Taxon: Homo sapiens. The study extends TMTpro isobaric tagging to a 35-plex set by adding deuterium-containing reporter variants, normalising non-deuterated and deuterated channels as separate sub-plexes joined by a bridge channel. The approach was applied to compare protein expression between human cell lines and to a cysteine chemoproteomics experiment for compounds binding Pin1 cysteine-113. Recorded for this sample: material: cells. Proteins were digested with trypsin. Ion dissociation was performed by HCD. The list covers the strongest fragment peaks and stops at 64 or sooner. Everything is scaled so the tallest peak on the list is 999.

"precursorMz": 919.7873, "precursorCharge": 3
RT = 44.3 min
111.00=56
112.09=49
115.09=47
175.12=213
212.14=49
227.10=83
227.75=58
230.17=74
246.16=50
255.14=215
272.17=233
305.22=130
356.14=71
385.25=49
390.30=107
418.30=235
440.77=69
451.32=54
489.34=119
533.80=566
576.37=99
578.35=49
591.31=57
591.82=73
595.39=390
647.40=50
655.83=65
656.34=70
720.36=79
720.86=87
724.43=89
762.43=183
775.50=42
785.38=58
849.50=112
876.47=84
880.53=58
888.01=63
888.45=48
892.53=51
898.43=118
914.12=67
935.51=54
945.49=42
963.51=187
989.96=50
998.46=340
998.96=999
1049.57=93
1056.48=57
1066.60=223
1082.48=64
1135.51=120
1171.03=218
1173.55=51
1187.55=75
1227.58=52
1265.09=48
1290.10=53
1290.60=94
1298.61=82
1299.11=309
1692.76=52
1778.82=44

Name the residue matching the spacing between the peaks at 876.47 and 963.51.
Gap of 87.04 observed, consistent with residue mass 87.03 for serine (S).

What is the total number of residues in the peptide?
It has 23 residues.

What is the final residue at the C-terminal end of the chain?
Arginine, R.

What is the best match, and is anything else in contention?
[+304.2071]-LASADGGSPEEEEDGEREPLLPR - 99%

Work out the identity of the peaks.
112.09	imm(R-NH3)
175.12	y1+
227.10	int. PE
255.14	y2-NH3+
272.17	y2+
305.22	tag ion
356.14	int. PEE
385.25	y3+
390.30	a1+
418.30	b1+
440.77	y7++
489.34	b2+
533.80	y9++
576.37	b3+
591.31	y10++
591.82	y10++ M+1
595.39	y5+
647.40	b4+
655.83	y11++
656.34	y11++ M+1
720.36	y12++
720.86	y12++ M+1
724.43	y6+
762.43	b5+
876.47	b7+
880.53	y7+
914.12	parent-NH3+++
935.51	a8+
945.49	b8-H2O+
963.51	b8+
989.96	y18-NH3++
998.46	y18++
1049.57	y9-NH3+
1066.60	y9+
1082.48	y20-H2O++

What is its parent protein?
Phosphatidylinositol 4-kinase type 2-beta (PI4K2B, Q8TCG2), residues 10 to 32.

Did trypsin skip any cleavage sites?
1, on the C-terminal side of R17.

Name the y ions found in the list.
y1, y2, y3, y5, y6, y7, y9, y10, y11, y12 and y18.

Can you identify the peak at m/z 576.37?
The peak at m/z 576.37 comes from b3+, that is, the first 3 residues (LAS), charge 1+.